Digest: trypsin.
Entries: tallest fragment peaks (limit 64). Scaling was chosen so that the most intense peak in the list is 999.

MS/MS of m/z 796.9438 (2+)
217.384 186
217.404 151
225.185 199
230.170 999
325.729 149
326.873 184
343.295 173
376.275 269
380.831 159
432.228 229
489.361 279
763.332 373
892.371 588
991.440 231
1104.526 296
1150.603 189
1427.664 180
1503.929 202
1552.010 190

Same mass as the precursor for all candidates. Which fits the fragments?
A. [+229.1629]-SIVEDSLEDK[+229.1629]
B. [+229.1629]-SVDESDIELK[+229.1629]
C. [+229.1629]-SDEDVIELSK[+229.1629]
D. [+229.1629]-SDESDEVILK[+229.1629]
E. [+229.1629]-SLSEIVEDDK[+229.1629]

Pick D, [+229.1629]-SDESDEVILK[+229.1629].

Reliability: 99%
Ion assignments: whole tag (230.170); y_1 (376.275); b_2 (432.228); y_2 (489.361); b_5 (763.332); b_6 (892.371); b_7 (991.440); b_8 (1104.526)